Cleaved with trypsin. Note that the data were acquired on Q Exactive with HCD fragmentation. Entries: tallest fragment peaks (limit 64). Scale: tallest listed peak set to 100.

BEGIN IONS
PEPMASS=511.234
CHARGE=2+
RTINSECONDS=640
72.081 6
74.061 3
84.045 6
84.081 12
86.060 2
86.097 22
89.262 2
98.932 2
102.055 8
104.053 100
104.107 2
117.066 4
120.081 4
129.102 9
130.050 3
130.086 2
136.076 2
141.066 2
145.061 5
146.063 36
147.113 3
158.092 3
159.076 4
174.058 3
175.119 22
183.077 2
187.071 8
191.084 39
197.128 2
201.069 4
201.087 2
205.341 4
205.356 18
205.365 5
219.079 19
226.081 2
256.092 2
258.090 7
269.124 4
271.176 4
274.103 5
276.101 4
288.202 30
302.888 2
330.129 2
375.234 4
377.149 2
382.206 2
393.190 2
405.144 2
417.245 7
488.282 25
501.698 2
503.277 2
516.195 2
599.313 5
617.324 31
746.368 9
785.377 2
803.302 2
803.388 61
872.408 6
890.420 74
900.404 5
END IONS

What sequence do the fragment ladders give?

For the precursor at m/z 511.234 in charge state 2+, the neutral mass is 1020.453 Da.

y series (read from the C-terminus; start 19.018, water plus a proton):
y1 175.119: +156.101 = R
y2 288.202: +113.083 = L/I
y3 417.245: +129.043 = E
y4 488.282: +71.037 = A
y5 617.324: +129.042 = E
y6 746.368: +129.044 = E
y7 803.388: +57.020 = G
y8 890.420: +87.032 = S
MH+ - last y ion: 131.04 = M

b ions: N-terminus first, starting mass one proton (1.007):
b2 219.079: +218.072 = a mass that would fit A + M(+15.99), or M + S
b3 276.101: +57.022 = G
b4 405.144: +129.043 = E

Match: MSGEEAEIR, calculated mass 1020.455 Da. The mass differences alone cannot distinguish L from I.

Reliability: high
Annotation: 84.045: immonium E-H2O | 86.097: immonium L/I | 102.055: immonium E | 104.053: immonium M | 117.066: internal SG-CO | 145.061: internal SG | 158.092: y1-NH3 | 159.076: internal GE-CO | 175.119: y1 | 183.077: internal EA-H2O | 187.071: internal GE | 191.084: a2 | 201.069: b2-H2O | 201.087: internal EA | 219.079: b2 | 256.092: internal SGE-H2O | 258.090: b3-H2O | 271.176: y2-NH3 | 274.103: internal SGE | 276.101: b3 | 288.202: y2 | 330.129: internal EEA | 377.149: a4 | 393.190: y7-H2O^2 | 405.144: b4 | 417.245: y3 | 488.282: y4 | 599.313: y5-H2O | 617.324: y5 | 746.368: y6 | 785.377: y7-H2O | 803.388: y7 | 872.408: y8-H2O | 890.420: y8